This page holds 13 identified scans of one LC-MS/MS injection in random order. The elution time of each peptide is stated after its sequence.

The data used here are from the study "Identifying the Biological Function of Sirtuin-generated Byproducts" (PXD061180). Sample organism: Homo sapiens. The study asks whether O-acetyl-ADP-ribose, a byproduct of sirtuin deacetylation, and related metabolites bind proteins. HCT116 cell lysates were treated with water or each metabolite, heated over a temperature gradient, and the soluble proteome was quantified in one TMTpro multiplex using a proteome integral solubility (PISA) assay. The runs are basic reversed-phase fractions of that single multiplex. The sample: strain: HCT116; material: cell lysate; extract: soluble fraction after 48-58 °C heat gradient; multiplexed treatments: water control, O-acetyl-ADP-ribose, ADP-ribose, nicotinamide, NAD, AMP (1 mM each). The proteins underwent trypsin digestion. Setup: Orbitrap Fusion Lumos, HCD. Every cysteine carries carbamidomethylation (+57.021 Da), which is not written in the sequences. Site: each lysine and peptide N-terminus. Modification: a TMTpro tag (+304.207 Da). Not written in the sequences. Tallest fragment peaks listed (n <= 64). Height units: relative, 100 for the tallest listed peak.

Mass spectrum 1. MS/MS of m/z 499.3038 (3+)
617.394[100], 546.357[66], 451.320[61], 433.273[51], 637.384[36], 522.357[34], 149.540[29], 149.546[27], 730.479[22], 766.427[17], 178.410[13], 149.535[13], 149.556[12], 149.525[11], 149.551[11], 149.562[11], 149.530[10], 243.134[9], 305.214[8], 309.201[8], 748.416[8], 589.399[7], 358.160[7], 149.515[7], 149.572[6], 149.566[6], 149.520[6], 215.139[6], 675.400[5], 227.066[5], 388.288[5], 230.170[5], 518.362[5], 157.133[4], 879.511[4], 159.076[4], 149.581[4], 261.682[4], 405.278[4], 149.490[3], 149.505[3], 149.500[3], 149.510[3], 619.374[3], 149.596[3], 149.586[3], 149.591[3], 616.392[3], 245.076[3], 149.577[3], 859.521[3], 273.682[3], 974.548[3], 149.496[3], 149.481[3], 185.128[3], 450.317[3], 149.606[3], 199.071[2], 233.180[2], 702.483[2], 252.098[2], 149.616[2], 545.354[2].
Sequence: QLALEDAK
Certainty: 0.99
Also possible: none
Peak annotations:
451.320  y1
522.357  y2
261.682  y2²⁺
637.384  y3
766.427  y4
879.511  y5
433.273  b1
546.357  b2
617.394  b3
730.479  b4
859.521  b5
974.548  b6
619.374  y3-H2O
748.416  y4-H2O
405.278  a1
518.362  a2
589.399  a3
702.483  a4
157.133  internal LA-CO
185.128  internal LA
215.139  internal LE-CO
227.066  internal ED-H2O
243.134  internal LE
245.076  internal ED
358.160  internal LED
305.214  intact tag
Eluted at 31.0 min

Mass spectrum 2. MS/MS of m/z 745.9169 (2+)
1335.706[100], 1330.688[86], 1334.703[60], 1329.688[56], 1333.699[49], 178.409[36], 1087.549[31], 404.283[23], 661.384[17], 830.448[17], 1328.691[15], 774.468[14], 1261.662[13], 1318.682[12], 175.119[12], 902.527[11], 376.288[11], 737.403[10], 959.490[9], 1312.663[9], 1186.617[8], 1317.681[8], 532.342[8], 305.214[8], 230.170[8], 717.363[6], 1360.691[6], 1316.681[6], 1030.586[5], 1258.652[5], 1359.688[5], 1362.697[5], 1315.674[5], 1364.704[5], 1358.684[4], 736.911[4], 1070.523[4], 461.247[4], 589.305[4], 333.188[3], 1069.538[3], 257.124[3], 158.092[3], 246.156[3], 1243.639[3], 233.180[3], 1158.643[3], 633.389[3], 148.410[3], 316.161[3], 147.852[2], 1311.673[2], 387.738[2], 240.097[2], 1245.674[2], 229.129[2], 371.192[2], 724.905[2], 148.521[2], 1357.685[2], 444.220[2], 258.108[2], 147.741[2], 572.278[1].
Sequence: VQELQQQSAR
Certainty: 0.99
Also possible: none
Peak annotations:
175.119  y1
246.156  y2
333.188  y3
461.247  y4
589.305  y5
717.363  y6
830.448  y7
959.490  y8
1087.549  y9
404.283  b1
532.342  b2
661.384  b3
774.468  b4
902.527  b5
1030.586  b6
1158.643  b7
1245.674  b8
158.092  y1-NH3
229.129  y2-NH3
316.161  y3-NH3
444.220  y4-NH3
572.278  y5-NH3
1069.538  y9-H2O
1070.523  y9-NH3
376.288  a1
633.389  a3
736.911  prec-H2O²⁺
737.403  prec-NH3²⁺
371.192  internal QEL
305.214  intact tag
Eluted at 11.6 min

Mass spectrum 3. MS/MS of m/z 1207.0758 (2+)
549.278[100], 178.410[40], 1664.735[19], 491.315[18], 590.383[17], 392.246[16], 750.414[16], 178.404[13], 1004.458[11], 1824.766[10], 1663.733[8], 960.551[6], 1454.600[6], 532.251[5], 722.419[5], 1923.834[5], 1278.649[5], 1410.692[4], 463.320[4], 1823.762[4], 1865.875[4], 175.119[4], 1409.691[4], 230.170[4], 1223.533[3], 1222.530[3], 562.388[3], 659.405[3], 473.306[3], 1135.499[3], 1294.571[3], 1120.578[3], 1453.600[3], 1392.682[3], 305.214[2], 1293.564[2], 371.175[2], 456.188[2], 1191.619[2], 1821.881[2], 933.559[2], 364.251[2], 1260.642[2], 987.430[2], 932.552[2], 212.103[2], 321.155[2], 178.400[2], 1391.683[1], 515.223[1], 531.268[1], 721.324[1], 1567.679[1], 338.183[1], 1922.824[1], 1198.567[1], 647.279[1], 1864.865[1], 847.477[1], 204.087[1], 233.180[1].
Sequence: SVVCPICASMPWGDPNYR
Certainty: 0.99
Also possible: none
Peak annotations:
175.119  y1
338.183  y2
549.278  y4
721.324  y6
1004.458  y8
1135.499  y9
1222.530  y10
1293.564  y11
1453.600  y12
1663.733  y14
1823.762  y15
1922.824  y16
392.246  b1
491.315  b2
590.383  b3
750.414  b4
960.551  b6
1120.578  b7
1191.619  b8
1278.649  b9
1409.691  b10
1864.865  b14
321.155  y2-NH3
531.268  y4-H2O
532.251  y4-NH3
987.430  y8-NH3
473.306  b2-H2O
1260.642  b9-H2O
1391.683  b10-H2O
364.251  a1
463.320  a2
562.388  a3
722.419  a4
932.552  a6
1198.567  prec-NH3²⁺
212.103  internal PN
371.175  internal CPI
456.188  internal PWGD
305.214  intact tag
1223.533  y10 iso1
1294.571  y11 iso1
1410.692  b10 iso1
Eluted at 70.6 min

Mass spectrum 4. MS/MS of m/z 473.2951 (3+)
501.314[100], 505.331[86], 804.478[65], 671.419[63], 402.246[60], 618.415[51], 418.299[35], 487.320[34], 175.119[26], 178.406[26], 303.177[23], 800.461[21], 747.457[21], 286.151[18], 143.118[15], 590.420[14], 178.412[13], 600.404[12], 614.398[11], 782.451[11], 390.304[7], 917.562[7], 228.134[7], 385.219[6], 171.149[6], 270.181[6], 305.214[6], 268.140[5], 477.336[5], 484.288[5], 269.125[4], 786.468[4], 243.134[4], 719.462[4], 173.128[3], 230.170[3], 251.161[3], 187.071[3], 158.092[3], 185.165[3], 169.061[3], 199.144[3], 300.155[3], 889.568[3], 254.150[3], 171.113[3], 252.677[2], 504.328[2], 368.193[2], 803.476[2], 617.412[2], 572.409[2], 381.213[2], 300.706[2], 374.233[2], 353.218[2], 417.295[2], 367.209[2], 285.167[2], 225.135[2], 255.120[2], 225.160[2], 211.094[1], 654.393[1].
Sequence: LSLEGIVVQR
Certainty: 0.99
Also possible: none
Peak annotations:
175.119  y1
303.177  y2
402.246  y3
501.314  y4
251.161  y4²⁺
614.398  y5
671.419  y6
800.461  y7
418.299  b1
505.331  b2
618.415  b3
747.457  b4
804.478  b5
917.562  b6
158.092  y1-NH3
285.167  y2-H2O
286.151  y2-NH3
385.219  y3-NH3
484.288  y4-NH3
654.393  y6-NH3
782.451  y7-H2O
487.320  b2-H2O
600.404  b3-H2O
786.468  b5-H2O
390.304  a1
477.336  a2
590.420  a3
719.462  a4
889.568  a6
143.118  internal GI-CO
169.061  internal EG-H2O
171.113  internal GI
171.149  internal VV-CO
187.071  internal EG
199.144  internal VV
228.134  internal VQ
243.134  internal LE
270.181  internal GIV
300.155  internal LEG
305.214  intact tag
Eluted at 60.8 min

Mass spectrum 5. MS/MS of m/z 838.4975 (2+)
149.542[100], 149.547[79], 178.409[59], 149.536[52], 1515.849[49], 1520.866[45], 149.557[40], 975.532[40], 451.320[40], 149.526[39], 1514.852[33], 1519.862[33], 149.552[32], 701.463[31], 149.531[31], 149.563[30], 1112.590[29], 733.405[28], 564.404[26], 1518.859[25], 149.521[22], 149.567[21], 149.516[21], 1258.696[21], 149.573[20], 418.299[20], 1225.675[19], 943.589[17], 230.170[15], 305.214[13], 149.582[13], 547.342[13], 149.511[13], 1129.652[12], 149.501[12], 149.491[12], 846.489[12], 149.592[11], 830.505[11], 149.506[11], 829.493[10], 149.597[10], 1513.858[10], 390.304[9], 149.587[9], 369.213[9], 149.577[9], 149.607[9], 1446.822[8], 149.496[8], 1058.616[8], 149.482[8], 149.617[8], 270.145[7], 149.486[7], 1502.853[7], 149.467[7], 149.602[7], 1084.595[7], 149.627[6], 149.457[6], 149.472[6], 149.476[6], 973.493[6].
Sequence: IEADLEHLK
Certainty: 0.99
Also possible: none
Peak annotations:
451.320  y1
564.404  y2
701.463  y3
830.505  y4
943.589  y5
1058.616  y6
1129.652  y7
1258.696  y8
418.299  b1
547.342  b2
733.405  b4
846.489  b5
975.532  b6
1112.590  b7
1225.675  b8
390.304  a1
1084.595  a7
829.493  prec-H2O²⁺
305.214  intact tag
Eluted at 48.8 min

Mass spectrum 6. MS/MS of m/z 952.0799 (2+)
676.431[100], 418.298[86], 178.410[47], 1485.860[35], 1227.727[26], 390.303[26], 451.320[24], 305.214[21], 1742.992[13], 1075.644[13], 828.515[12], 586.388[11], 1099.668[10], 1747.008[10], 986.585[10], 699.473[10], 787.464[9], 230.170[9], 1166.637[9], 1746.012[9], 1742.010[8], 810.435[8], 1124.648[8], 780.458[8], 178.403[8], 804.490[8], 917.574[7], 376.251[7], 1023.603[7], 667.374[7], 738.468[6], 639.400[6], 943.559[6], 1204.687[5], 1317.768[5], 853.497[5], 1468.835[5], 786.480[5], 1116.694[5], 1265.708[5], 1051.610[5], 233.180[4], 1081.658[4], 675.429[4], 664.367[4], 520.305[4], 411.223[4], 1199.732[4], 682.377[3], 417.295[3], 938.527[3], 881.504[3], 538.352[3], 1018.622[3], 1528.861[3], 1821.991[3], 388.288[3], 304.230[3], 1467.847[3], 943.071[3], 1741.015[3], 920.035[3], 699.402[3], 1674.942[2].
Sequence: LPALEGTLQPQK
Certainty: 0.99
Also possible: none
Peak annotations:
451.320  y1
676.431  y3
804.490  y4
917.574  y5
1018.622  y6
1075.644  y7
1204.687  y8
1317.768  y9
1485.860  y11
418.298  b1
586.388  b3
699.473  b4
828.515  b5
986.585  b7
1099.668  b8
1227.727  b9
786.480  y4-H2O
787.464  y4-NH3
1467.847  y11-H2O
1468.835  y11-NH3
1081.658  b8-H2O
390.303  a1
1199.732  a9
943.071  prec-H2O²⁺
943.559  prec-NH3²⁺
411.223  internal PALE
305.214  intact tag
Further peaks fit a co-eluting peptide: AGSFITGIDVTSK (2+, m/z 952.55): b3 520.305, y2 538.352, y3 639.400, b4 667.374, y4 738.468, b5 780.458, y5 853.497, b6 881.504, b7 938.527, y7 1023.603, b8 1051.610, y8 1124.648, b9 1166.637, b10 1265.708, y12 1528.861
Eluted at 62.3 min

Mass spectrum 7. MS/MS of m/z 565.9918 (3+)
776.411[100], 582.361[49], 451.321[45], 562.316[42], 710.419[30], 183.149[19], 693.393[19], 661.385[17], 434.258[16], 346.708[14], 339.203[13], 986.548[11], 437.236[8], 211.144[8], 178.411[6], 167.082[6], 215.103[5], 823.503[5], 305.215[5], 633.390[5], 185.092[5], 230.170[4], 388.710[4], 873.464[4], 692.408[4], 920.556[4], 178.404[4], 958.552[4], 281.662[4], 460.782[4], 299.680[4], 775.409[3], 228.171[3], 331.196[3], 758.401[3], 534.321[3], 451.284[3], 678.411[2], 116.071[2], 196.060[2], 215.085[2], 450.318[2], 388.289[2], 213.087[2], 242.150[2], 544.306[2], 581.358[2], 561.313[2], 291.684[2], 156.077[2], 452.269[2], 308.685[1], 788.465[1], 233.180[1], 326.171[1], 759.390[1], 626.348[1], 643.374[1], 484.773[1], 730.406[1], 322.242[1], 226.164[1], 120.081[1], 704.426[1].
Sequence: EQVDPLQMK
Certainty: 0.99
Also possible: none
Peak annotations:
451.321  y1
226.164  y1²⁺
582.361  y2
291.684  y2²⁺
710.419  y3
823.503  y4
920.556  y5
460.782  y5²⁺
434.258  b1
562.316  b2
661.385  b3
776.411  b4
873.464  b5
986.548  b6
692.408  y3-H2O
693.393  y3-NH3
452.269  y5-NH3²⁺
544.306  b2-H2O
643.374  b3-H2O
758.401  b4-H2O
759.390  b4-NH3
534.321  a2
633.390  a3
958.552  a6
183.149  internal PL-CO
185.092  internal DP-CO
211.144  internal PL
213.087  internal DP
215.103  internal VD
242.150  internal LQ
326.171  internal DPL
339.203  internal PLQ
305.215  intact tag
Eluted at 41.8 min

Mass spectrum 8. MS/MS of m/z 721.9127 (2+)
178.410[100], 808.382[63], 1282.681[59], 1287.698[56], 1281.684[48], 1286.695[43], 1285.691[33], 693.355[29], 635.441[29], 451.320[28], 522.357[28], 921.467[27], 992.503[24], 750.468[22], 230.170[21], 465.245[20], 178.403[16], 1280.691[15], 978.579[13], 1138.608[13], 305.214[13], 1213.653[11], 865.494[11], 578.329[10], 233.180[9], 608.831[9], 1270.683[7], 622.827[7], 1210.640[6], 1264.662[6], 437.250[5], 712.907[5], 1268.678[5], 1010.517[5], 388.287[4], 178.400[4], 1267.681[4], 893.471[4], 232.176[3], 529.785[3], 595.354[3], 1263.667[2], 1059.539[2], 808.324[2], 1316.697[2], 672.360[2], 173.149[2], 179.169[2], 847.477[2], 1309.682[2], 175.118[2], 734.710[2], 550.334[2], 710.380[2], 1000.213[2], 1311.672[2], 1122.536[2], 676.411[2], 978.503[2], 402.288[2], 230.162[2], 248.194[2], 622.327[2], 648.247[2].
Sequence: CLDDIAK
Certainty: 0.99
Also possible: none
Peak annotations:
451.320  y1
522.357  y2
635.441  y3
750.468  y4
865.494  y5
978.579  y6
465.245  b1
578.329  b2
693.355  b3
808.382  b4
921.467  b5
992.503  b6
847.477  y5-H2O
437.250  a1
550.334  a2
893.471  a5
712.907  prec-H2O²⁺
305.214  intact tag
Eluted at 30.9 min

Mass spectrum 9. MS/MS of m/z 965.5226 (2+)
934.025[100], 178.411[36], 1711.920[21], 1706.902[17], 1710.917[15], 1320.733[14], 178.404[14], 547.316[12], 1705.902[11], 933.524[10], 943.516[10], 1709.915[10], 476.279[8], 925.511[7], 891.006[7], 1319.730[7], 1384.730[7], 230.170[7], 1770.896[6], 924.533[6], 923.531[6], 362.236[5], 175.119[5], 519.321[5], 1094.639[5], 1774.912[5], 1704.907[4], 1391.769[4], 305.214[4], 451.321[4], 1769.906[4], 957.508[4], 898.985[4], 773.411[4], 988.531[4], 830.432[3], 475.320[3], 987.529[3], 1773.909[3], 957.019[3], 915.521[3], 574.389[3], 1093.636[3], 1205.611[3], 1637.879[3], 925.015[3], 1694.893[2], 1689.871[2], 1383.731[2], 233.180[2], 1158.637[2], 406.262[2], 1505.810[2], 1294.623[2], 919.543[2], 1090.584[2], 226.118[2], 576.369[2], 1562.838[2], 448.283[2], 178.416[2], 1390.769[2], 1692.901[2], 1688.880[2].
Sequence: GNAPEGLPQLM(ox)EVVR
Certainty: 0.99
Also possible: none
Peak annotations:
175.119  y1
987.529  y8
1383.731  y12
362.236  b1
476.279  b2
547.316  b3
773.411  b5
830.432  b6
943.516  b7
923.531  y8-CH4SO
1093.636  y10-CH4SO
1319.730  y12-CH4SO
1390.769  y13-CH4SO
925.511  b7-H2O
448.283  a2
519.321  a3
915.521  a7
933.524  prec-CH4SO²⁺
957.019  prec-NH3²⁺
305.214  intact tag
924.533  y8-CH4SO iso1
988.531  y8 iso1
Eluted at 51.0 min

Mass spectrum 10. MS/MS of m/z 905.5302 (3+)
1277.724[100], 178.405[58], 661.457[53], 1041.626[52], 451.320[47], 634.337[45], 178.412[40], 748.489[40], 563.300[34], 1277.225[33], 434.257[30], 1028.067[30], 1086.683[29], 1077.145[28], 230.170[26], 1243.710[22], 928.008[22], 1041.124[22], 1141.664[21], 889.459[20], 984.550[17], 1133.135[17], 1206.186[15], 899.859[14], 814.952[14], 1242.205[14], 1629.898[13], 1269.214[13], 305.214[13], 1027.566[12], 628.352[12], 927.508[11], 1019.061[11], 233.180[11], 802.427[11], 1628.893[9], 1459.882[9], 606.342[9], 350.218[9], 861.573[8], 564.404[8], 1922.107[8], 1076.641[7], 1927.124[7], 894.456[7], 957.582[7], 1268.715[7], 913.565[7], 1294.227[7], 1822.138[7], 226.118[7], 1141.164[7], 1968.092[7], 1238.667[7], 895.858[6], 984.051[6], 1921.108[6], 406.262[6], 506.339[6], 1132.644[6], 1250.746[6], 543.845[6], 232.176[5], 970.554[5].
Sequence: EEAPASPLRPLYPQISPLK
Certainty: 0.99
Also possible: none
Peak annotations:
451.320  y1
564.404  y2
661.457  y3
748.489  y4
861.573  y5
1086.683  y7
543.845  y7²⁺
1459.882  y10
913.565  y13²⁺
1041.124  y16²⁺
1076.641  y17²⁺
1141.164  y18²⁺
434.257  b1
563.300  b2
634.337  b3
802.427  b5
889.459  b6
628.352  b9²⁺
1628.893  b12
814.952  b12²⁺
927.508  b14²⁺
984.051  b15²⁺
1027.566  b16²⁺
1132.644  b18²⁺
1238.667  b9-NH3
1019.061  b16-NH3²⁺
406.262  a1
606.342  a3
899.859  prec-NH3³⁺
226.118  internal PQ
305.214  intact tag
928.008  b14²⁺ iso1
1028.067  b16²⁺ iso1
1041.626  y16²⁺ iso1
1629.898  b12 iso1
Eluted at 71.6 min

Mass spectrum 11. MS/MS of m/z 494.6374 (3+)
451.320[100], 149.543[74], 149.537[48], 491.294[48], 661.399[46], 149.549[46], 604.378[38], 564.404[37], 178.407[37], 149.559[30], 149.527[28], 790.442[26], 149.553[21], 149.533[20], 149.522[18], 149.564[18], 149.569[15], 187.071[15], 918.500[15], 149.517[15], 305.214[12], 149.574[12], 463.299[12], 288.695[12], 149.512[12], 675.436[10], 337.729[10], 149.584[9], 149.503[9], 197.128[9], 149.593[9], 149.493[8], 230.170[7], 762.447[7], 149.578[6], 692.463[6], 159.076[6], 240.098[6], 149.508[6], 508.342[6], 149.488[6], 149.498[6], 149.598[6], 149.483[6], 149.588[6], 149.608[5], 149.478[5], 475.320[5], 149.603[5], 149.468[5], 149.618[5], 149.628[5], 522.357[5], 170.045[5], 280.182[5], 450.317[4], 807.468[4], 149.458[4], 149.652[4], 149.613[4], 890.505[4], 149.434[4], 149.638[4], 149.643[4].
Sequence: WLGEQLK
Certainty: 0.99
Also possible: none
Peak annotations:
451.320  y1
564.404  y2
692.463  y3
491.294  b1
604.378  b2
661.399  b3
790.442  b4
918.500  b5
675.436  y3-NH3
463.299  a1
762.447  a4
890.505  a5
305.214  intact tag
Eluted at 51.1 min

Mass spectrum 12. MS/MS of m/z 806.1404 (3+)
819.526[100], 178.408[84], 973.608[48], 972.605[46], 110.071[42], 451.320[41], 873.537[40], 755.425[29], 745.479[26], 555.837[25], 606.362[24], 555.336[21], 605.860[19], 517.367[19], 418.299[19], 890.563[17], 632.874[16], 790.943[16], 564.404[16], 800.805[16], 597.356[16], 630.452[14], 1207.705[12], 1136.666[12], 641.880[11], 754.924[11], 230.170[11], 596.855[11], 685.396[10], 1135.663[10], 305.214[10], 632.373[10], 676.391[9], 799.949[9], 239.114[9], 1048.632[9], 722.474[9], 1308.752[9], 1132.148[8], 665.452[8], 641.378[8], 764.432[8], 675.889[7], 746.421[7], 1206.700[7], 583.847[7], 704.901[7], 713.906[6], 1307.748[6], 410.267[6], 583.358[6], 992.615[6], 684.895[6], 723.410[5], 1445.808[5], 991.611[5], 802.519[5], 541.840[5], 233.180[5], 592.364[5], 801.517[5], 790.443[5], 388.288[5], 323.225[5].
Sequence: LVLDQVHTASGTAPGTLK
Certainty: 0.99
Also possible: none
Peak annotations:
451.320  y1
564.404  y2
665.452  y3
722.474  y4
819.526  y5
410.267  y5²⁺
890.563  y6
991.611  y7
1048.632  y8
1135.663  y9
1206.700  y10
1307.748  y11
418.299  b1
517.367  b2
630.452  b3
745.479  b4
873.537  b5
972.605  b6
555.336  b7²⁺
605.860  b8²⁺
641.378  b9²⁺
684.895  b10²⁺
801.517  y5-H2O
973.608  y7-H2O
713.906  y12-H2O²⁺
596.855  b8-H2O²⁺
632.373  b9-H2O²⁺
675.889  b10-H2O²⁺
754.924  b12-H2O²⁺
790.443  b13-H2O²⁺
239.114  internal HT
110.071  imm(H)
305.214  intact tag
555.837  b7²⁺ iso1
597.356  b8-H2O²⁺ iso1
606.362  b8²⁺ iso1
641.880  b9²⁺ iso1
676.391  b10-H2O²⁺ iso1
992.615  y7 iso1
1136.666  y9 iso1
1308.752  y11 iso1
Eluted at 48.6 min

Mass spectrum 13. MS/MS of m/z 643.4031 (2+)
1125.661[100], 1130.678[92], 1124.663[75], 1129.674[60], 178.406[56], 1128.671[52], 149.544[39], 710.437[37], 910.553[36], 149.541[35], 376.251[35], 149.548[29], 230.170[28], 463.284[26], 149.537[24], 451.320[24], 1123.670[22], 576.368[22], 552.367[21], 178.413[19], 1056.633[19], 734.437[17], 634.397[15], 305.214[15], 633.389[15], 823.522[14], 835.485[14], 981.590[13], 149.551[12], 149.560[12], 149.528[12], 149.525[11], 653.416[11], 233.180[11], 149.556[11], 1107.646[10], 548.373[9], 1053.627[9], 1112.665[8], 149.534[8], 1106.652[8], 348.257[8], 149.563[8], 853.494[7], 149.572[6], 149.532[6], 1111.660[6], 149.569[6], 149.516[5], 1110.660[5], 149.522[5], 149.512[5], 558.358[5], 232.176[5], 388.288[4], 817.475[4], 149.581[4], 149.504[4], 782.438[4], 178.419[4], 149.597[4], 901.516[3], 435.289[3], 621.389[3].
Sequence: ASLGTTK
Certainty: 0.99
Also possible: none
Peak annotations:
451.320  y1
552.367  y2
653.416  y3
710.437  y4
823.522  y5
910.553  y6
376.251  b1
463.284  b2
576.368  b3
633.389  b4
734.437  b5
835.485  b6
558.358  b3-H2O
817.475  b6-H2O
348.257  a1
435.289  a2
548.373  a3
634.397  prec-H2O²⁺
305.214  intact tag
Eluted at 13.7 min